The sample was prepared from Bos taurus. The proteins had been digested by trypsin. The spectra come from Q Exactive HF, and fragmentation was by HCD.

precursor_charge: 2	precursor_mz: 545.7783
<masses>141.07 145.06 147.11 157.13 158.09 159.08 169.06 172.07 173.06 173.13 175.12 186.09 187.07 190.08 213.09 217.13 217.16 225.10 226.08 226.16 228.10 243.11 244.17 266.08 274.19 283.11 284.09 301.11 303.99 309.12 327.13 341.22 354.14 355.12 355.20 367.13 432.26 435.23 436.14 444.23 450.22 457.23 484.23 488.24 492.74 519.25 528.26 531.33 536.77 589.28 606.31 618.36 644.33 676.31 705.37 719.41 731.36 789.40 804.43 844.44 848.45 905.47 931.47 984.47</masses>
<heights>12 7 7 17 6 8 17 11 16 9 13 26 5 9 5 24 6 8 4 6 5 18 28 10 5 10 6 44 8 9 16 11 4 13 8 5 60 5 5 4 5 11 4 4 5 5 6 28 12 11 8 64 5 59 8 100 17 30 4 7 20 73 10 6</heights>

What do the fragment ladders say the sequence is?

Precursor neutral mass is 1089.542 Da (m/z 545.7783, charge state 2+).

Starting from water plus a proton (19.018), the y series reads from the C-terminus:
y1 175.12: +156.10 = R
y2 274.19: +99.07 = V
y4 432.26: +158.07 = tentatively A + S, or G + T, order unknown
y5 531.33: +99.07 = V
y6 618.36: +87.03 = S
y7 719.41: +101.05 = T
y8 848.45: +129.04 = E
y9 905.47: +57.02 = G
Beyond the last y ion, up to the whole peptide (MH+): 185.08 = tentatively A + N, or G + Q, order unknown

The b ions, taken from the N-terminus, build up from a proton (1.007):
b2 186.09: +185.08 = tentatively A + N, or G + Q, order unknown
b3 243.11: +57.02 = G

Reading, N- to C-terminus: [185.08 Da]GETSV[158.07 Da]VR (unresolved stretches are given as masses).

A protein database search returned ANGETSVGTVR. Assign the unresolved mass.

The gap of 185.08 is AN, calculated 185.080.
The gap of 158.07 is GT, calculated 158.069.
Total: 1089.541 Da calculated, 1089.542 Da from the precursor.

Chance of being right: 0.99
Fragment matches: internal GT-H2O 141.07 | a2 158.09 | internal GT 159.08 | b2-NH3 169.06 | internal NG 172.07 | y1 175.12 | b2 186.09 | internal GE 187.07 | b3-H2O 225.10 | b3-NH3 226.08 | b3 243.11 | y2 274.19 | internal NGE-H2O 283.11 | internal NGE 301.11 | b4-H2O 354.14 | b4-NH3 355.12 | y4 432.26 | y9-H2O++ 444.23 | y5 531.33 | p-H2O++ 536.77 | y6 618.36 | y7 719.41 | y8 848.45 | y9 905.47